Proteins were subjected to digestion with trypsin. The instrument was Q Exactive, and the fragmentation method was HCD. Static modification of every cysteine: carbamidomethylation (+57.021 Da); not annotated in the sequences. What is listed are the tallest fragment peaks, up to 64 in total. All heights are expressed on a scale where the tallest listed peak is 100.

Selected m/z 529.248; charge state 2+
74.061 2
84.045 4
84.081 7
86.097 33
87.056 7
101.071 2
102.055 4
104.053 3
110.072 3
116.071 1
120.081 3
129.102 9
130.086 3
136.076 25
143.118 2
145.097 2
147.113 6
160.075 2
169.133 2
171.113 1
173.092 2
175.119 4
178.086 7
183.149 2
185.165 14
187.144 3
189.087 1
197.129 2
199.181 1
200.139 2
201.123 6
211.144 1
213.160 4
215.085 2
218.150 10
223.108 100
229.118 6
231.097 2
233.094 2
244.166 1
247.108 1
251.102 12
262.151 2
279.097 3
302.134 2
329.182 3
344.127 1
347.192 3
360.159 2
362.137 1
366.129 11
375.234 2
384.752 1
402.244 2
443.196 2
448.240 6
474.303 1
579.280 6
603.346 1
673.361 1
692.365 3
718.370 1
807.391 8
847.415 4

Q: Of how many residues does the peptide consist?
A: A total of 9 residues.

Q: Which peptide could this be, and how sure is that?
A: SYDLMTEAK (confident, 99%)

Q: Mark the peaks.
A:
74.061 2 imm T
84.045 4 imm E-H2O
84.081 7 imm K-NH3
86.097 33 imm L/I
87.056 7 ?
101.071 2 ?
102.055 4 imm E
104.053 3 imm M
110.072 3 ?
116.071 1 ?
120.081 3 ?
129.102 9 y1-H2O+
130.086 3 y1-NH3+
136.076 25 imm Y
143.118 2 ?
145.097 2 ?
147.113 6 y1+
160.075 2 ?
169.133 2 ?
171.113 1 ?
173.092 2 ?
175.119 4 ?
178.086 7 ?
183.149 2 ?
185.165 14 ?
187.144 3 ?
189.087 1 ?
197.129 2 ?
199.181 1 ?
200.139 2 y2-H2O+
201.123 6 y2-NH3+
211.144 1 ?
213.160 4 ?
215.085 2 ?
218.150 10 y2+
223.108 100 a2+
229.118 6 DL internal
231.097 2 TE internal
233.094 2 b2-H2O+
244.166 1 ?
247.108 1 ?
251.102 12 b2+
262.151 2 ?
279.097 3 YD internal
302.134 2 TEA internal
329.182 3 y3-H2O+
344.127 1 MTE-H2O internal
347.192 3 y3+
360.159 2 DLM internal
362.137 1 MTE internal
366.129 11 b3+
375.234 2 ?
384.752 1 ?
402.244 2 ?
443.196 2 ?
448.240 6 y4+
474.303 1 ?
579.280 6 y5+
603.346 1 ?
673.361 1 ?
692.365 3 y6+
718.370 1 ?
807.391 8 y7+
847.415 4 ?

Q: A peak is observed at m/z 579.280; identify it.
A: The peak at m/z 579.280 is y5+: the last 5 residues (MTEAK), charge 1+.

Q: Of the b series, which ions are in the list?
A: b2 and b3.

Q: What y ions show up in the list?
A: y1, y2, y3, y4, y5, y6 and y7.